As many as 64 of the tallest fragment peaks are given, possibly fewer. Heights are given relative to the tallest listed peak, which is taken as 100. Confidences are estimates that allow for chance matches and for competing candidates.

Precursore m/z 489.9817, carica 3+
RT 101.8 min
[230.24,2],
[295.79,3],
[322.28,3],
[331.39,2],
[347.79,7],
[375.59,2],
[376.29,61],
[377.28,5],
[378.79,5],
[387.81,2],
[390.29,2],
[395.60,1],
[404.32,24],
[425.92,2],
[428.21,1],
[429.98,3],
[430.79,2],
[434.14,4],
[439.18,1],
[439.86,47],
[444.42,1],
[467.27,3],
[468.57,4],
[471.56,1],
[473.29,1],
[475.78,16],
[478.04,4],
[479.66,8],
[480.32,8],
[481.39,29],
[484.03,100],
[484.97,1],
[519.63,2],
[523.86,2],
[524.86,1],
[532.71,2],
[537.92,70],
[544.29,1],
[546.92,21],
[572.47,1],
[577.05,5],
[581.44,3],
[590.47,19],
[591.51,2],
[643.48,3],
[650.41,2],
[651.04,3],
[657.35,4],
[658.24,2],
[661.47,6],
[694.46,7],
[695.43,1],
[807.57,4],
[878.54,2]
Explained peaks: 484.03 -> precursor-H2O+++, 537.92 -> b8-H2O++, 376.29 -> y1+, 439.86 -> b6++, 404.32 -> b5++, 546.92 -> b8++, 590.47 -> y3+, 480.32 -> b2+, 694.46 -> b4+, 347.79 -> b4++, 661.47 -> y4+, 377.28 -> y1+ M+1, 378.79 -> y5-H2O++, 807.57 -> b5+, 322.28 -> y4-H2O++, 295.79 -> y3++, 643.48 -> y4-H2O+, 331.39 -> y4++, 878.54 -> b6+, 591.51 -> y3+ M+1, 695.43 -> b4+ M+1
Ranking: {"(tmt)-HLLTLADVK(tmt)": "likely", "(tmt)-HDVLLATLK(tmt)": "long shot"}
More than one sequence is compatible with the scan.

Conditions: The material is from Homo sapiens. Conditions of this sample: run type: fraction series; strain: Jurkat; material: cells; health: T-cell acute lymphoblastic leukemia cell line; time: 4 hours; tmt channels: vehicle (DMSO) x3, ALV1 1 µM, ALV2 1 µM; fraction: 12. Digestion protease: trypsin. Spectra were acquired by CID fragmentation; the instrument was Orbitrap Fusion Lumos. Fragment m/z values are accurate only to about 0.5.